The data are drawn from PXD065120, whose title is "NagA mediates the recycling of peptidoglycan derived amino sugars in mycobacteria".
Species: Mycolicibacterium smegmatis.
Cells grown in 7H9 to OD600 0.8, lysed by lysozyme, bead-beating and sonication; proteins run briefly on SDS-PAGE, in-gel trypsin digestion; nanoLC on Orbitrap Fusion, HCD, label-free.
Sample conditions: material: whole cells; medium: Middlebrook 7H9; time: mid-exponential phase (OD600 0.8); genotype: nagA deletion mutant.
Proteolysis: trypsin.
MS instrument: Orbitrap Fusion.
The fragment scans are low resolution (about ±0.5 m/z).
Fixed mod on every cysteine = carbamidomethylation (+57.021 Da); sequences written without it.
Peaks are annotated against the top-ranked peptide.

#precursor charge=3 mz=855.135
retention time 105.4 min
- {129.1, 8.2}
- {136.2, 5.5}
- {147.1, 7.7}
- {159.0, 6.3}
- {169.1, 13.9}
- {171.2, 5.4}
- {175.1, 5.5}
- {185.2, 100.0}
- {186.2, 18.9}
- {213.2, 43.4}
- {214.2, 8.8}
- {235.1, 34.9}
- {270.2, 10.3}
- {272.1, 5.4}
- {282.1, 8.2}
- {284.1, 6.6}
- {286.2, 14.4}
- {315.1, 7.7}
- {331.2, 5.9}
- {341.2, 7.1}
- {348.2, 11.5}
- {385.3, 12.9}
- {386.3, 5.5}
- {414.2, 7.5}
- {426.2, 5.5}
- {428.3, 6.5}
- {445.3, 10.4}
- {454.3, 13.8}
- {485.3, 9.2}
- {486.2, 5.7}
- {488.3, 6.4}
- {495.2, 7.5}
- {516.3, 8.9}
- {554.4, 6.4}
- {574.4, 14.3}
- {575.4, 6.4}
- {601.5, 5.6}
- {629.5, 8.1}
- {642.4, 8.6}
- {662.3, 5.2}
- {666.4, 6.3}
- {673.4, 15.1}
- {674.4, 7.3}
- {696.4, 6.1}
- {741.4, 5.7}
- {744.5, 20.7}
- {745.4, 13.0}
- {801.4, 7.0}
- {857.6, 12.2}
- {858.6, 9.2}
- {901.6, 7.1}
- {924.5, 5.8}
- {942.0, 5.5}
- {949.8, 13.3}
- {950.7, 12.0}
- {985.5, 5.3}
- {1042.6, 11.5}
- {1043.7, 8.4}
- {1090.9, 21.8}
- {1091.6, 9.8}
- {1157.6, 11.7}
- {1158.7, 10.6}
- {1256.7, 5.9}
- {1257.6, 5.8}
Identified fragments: y1 at 147.1; y3 at 331.2; y4 at 445.3; y5 at 574.4; y6 at 673.4; y7 at 744.5; y8 at 857.6; y10 at 985.5; y11 at 1042.6; y12 at 1157.6; y13 at 1256.7; y18^2 at 949.8; b2 at 213.2; b3 at 270.2; b4 at 385.3; b7 at 666.4; y1-H2O at 129.1; y4-NH3 at 428.3; a2 at 185.2; a5 at 454.3; y5 iso1 at 575.4; y6 iso1 at 674.4; y11 iso1 at 1043.7; y12 iso1 at 1158.7; y13 iso1 at 1257.6
Suggested sequence: VLGDPALPHLFFVDGGALAVENALK
Posterior probability: 99%
Formula: C120H187N29O33
Calculated monoisotopic mass: 2562.3846 Da
Matched intensity: 51%
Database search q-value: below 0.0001
Organism: Mycolicibacterium smegmatis
Observed mass: 2562.383 Da
Residues the ladder does not order: V1-L2, P5-L7, P8-F12, G16-A17, A23-L24